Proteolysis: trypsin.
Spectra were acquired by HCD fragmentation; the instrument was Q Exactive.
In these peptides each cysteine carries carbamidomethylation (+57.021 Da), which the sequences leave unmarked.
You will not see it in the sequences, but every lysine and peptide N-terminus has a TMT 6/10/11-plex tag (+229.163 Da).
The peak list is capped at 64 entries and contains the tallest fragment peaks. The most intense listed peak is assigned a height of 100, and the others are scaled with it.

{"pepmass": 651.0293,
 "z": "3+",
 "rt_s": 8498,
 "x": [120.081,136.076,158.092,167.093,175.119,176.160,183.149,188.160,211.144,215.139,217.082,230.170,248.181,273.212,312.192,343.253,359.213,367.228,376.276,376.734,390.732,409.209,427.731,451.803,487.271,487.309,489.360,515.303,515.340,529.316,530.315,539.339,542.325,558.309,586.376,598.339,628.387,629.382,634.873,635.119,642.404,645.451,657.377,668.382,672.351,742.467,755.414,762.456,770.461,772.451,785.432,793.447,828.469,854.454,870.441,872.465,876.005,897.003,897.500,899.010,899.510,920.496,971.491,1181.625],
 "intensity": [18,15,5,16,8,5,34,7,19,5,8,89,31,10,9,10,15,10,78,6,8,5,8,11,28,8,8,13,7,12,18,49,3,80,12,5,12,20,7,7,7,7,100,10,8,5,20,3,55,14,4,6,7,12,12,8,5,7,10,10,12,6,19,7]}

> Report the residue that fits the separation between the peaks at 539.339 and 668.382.
It works out to 129.043, which fits glutamate (E) (residue mass 129.043).

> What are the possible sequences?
{"EQAVIPLTDSEYK": "99%"}

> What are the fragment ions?
136.076 Imm-Y, 183.149 int IP-CO, 211.144 int IP, 215.139 int LT, 217.082 int TD, 230.170 tag ion, 312.192 int PLT, 359.213 b1, 376.276 y1, 487.271 b2, 530.315 a3, 539.339 y2, 558.309 b3, 629.382 a4, 657.377 b4, 668.382 y3, 742.467 a5, 755.414 y4, 770.461 b5, 870.441 y5, 971.491 y6, 1181.625 y8